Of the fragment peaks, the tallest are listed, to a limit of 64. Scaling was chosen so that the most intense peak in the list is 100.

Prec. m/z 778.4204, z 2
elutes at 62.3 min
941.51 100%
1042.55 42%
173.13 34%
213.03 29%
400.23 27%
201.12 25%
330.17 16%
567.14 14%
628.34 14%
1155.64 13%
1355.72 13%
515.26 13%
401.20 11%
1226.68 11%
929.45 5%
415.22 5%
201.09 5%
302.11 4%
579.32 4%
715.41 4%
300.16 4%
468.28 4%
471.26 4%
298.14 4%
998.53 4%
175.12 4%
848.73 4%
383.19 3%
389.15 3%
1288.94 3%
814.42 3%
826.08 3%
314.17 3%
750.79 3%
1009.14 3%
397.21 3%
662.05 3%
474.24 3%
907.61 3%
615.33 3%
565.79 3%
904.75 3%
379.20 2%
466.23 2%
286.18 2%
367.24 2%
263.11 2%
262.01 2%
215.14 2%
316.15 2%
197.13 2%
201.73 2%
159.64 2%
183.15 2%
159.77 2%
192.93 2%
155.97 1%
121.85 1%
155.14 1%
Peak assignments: y1 = 175.12; y6 = 715.41; y8 = 941.51; y8^2+ = 471.26; y9 = 1042.55; y10 = 1155.64; y11 = 1226.68; y12 = 1355.72; b2 = 201.12; b3 = 330.17; b4 = 401.20; b4-H2O = 383.19; a2 = 173.13; int(LT-H2O) = 197.13; int(EA) = 201.09; int(LT) = 215.14; int(ALT) = 286.18; int(VEA) = 300.16; int(EAL) = 314.17; int(EALT) = 415.22
Possible peptides:
- TVEALTPEQLEAVR	99%
Mods: none; Chemical formula: C67H114N18O24; Calculated mass: 1554.8253 Da; Precursor mass error: +0.6 ppm; Share of listed intensity explained: 62%; Cleavages seen: 7 of 13; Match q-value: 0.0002; Protein: LTXXQ motif family protein (THSYN_02315, A0A2K8U2U6); Neutral mass: 1554.826 Da; Residues whose order the peaks leave open: T1-V2, P7-E8, Q9-V13

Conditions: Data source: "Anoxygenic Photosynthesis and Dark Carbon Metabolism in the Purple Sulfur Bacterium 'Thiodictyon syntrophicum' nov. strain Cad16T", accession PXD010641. This sample is of Candidatus Thiodictyon syntrophicum str. Cad16 origin. Purple sulfur bacterium str. Cad16T cultures were incubated in dialysis bags in the Lake Cadagno chemocline for three months. Samples were taken during day (light) and night (dark) to compare the proteome by label-free quantitative proteomics. The proteins underwent trypsin digestion. Instrument = Q Exactive; fragmentation = HCD.